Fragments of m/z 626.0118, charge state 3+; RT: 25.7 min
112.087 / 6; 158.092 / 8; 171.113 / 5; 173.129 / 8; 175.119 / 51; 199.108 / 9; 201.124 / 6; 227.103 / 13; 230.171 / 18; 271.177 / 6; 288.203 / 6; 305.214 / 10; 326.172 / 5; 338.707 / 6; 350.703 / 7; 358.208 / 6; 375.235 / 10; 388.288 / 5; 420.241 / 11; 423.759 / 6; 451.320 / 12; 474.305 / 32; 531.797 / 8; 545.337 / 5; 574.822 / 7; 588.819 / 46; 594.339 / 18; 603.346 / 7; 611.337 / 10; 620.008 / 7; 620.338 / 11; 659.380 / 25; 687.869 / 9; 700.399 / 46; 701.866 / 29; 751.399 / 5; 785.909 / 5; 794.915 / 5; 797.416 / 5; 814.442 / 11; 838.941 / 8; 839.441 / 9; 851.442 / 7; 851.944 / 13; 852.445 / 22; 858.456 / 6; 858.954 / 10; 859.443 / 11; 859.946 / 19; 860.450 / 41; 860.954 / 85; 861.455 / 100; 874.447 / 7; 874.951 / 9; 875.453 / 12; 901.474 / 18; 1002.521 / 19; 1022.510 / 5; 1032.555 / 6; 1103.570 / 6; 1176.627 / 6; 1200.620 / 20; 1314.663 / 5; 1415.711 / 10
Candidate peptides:
1. [TMTpro]-RTNPTTSNPEVSIR, very high
Calculated mass: 1875.0135 Da; Mass error: +0.0 ppm; Explained intensity: 51%; Cleavages seen: 13 of 13; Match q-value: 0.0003; Protein match: ATP synthase subunit beta, chloroplastic (atpB, P19366); Protein positions: 2-15; Taxon: Arabidopsis thaliana; Measured neutral mass: 1875.014 Da; Residues whose order the peaks leave open: none
Explained peaks: immonium R-NH3 at 112.087, y1-NH3 at 158.092, PT-CO internal at 171.113, SI-CO internal at 173.129, y1 at 175.119, PT internal at 199.108, SI internal at 201.124, PE internal at 227.103, y2-NH3 at 271.177, y2 at 288.203, tag ion at 305.214, PEV internal at 326.172, b3^2+ at 338.707, y6^2+ at 350.703, y3-NH3 at 358.208, y3 at 375.235, y4 at 474.305, b7^2+ at 531.797, b2-NH3 at 545.337, b8^2+ at 588.819, y5 at 603.346, p-H2O^3+ at 620.008, p-NH3^3+ at 620.338, b3-NH3 at 659.380, y6 at 700.399, b10^2+ at 701.866, b11^2+ at 751.399, b12-H2O^2+ at 785.909, b12^2+ at 794.915, y7-NH3 at 797.416, y7 at 814.442, y8 at 901.474, y9 at 1002.521, y10 at 1103.570, b8 at 1176.627, y11 at 1200.620, y12 at 1314.663, y13 at 1415.711

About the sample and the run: Taxonomy: Arabidopsis thaliana. Conditions of this sample: material: seedlings; medium: MS solid medium. The protease here was trypsin. These are HCD spectra acquired on Q Exactive HF.